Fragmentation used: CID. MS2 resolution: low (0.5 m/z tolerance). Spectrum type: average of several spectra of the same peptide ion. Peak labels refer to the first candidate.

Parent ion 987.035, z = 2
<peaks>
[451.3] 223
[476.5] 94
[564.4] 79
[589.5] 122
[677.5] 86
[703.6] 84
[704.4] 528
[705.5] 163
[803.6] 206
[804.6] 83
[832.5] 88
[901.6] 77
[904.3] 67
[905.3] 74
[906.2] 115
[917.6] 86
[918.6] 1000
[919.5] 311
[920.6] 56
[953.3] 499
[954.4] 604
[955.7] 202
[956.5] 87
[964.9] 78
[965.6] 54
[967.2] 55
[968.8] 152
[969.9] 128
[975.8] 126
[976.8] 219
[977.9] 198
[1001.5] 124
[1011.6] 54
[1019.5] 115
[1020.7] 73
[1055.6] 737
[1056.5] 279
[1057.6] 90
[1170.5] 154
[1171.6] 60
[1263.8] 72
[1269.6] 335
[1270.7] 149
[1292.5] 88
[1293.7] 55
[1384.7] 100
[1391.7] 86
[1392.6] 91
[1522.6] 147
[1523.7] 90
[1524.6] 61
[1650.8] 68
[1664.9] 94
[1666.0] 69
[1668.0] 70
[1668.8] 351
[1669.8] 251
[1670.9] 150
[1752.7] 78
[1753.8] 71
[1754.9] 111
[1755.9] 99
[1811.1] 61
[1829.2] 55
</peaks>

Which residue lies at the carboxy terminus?
K, that is, lysine.

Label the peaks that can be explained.
451.3 (y1); 954.4 (y6); 1055.6 (y7); 1170.5 (y8); 1269.6 (y9); 1384.7 (y10); 476.5 (b2); 589.5 (b3); 704.4 (b4); 803.6 (b5); 918.6 (b6); 1019.5 (b7); 1263.8 (b9); 1391.7 (b11); 1522.6 (b12); 564.4 (y2-18); 901.6 (b6-17); 1001.5 (b7-18); 705.5 (b4 isotope); 804.6 (b5 isotope); 919.5 (b6 isotope); 1020.7 (b7 isotope); 1056.5 (y7 isotope); 1171.6 (y8 isotope); 1270.7 (y9 isotope); 1392.6 (b11 isotope); 1523.7 (b12 isotope)

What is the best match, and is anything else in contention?
[+304.2054]-GNIDVDTPFGAMK[+304.2054]
Match probability: 0.99

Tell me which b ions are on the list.
b2, b3, b4, b5, b6, b7, b9, b11 and b12.